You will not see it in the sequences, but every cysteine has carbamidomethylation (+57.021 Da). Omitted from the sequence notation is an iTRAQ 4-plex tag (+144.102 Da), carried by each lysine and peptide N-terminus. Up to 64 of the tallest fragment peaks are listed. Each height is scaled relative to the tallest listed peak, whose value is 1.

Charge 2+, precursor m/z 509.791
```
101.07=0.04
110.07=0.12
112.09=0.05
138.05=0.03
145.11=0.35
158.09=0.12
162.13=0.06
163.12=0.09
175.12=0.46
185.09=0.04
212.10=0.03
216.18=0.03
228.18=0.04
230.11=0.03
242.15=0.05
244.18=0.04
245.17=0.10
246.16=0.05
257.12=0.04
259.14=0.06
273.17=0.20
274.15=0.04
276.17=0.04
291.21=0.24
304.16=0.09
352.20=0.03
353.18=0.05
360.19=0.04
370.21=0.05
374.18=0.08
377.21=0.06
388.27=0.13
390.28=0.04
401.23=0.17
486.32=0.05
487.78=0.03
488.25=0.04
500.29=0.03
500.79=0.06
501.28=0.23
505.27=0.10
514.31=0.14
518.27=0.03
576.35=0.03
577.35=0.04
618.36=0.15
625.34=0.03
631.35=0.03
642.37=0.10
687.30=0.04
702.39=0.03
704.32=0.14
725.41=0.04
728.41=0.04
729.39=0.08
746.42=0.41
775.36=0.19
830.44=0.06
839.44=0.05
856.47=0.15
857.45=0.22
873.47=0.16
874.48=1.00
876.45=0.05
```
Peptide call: QQLQTTR
Estimated probability: 0.99
Molecular formula: C39[13C]3H75N14[15N]O14 | Monoisotopic mass: 1017.5689 Da | Share of listed intensity explained: 46% | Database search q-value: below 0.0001 | Measured neutral mass: 1017.567 Da | Order not shown by the fragments: none
Matched peaks: y1 (175.12) | y6 (746.42) | intact tag (145.11) | p-NH3^2 (501.28) | b1 (273.17) | b2 (401.23) | y5 (618.36) | b3 (514.31) | y1-NH3 (158.09) | b4 (642.37) | y4 (505.27) | a1 (245.17) | y6-NH3 (729.39) | y2-NH3 (259.14) | y3 (377.21) | p-H2O^2 (500.79) | internal QLQ (370.21) | Imm-R-NH3 (112.09) | a3 (486.32) | y4-NH3 (488.25) | y3-NH3 (360.19) | y2 (276.17) | Imm-Q (101.07) | b5-H2O (725.41) | b4-NH3 (625.34)

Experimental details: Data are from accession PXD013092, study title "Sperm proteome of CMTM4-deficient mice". Organism: Mus musculus. Sample conditions: material: sperm; itraq mix: Cmtm4 knockout and wild type. The protease used was trypsin. The data come from Q Exactive.